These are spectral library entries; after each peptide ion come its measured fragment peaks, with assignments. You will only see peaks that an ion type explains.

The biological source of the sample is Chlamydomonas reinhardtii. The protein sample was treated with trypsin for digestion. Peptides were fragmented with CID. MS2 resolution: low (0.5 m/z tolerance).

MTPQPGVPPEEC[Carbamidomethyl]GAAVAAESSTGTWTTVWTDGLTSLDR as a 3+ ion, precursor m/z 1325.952
490.25 6 y4
591.29 9 y5
693.30 16 b7-H2O
711.31 60 b7
712.28 19 b7 M+1
761.34 10 y7
762.36 4 y7 M+1
876.40 11 y8
877.31 5 y8 M+1
977.47 27 y9
978.45 11 y9 M+1
999.17 3 y18++
1163.58 100 y10 or b11
1178.33 12 y22++
1247.85 18 b25-H2O++
1262.66 14 y11
1263.59 10 y11 M+1
1305.60 5 b12-H2O
1363.69 15 y12
1364.74 8 y12 M+1
1398.47 39 b28-H2O++ or y27-H2O++
1451.69 4 b14
1464.75 19 y13
1465.71 18 y13 M+1
1500.39 10 b29++
1522.62 6 b15
1523.70 4 b15 M+1
1550.94 5 b30++
1621.77 14 b16
1622.74 14 b16 M+1
1633.51 99 y31++
1650.82 10 y14
1651.83 9 y14 M+1
1692.90 11 b17
1743.96 6 b34++
1751.94 11 y15
1752.90 3 y15 M+1
1760.28 9 y34++
1808.89 6 y16
1809.75 7 y16 M+1
1834.98 3 b36-H2O++
1892.81 9 b19
1893.74 6 b19 M+1
ID confidence: 0.99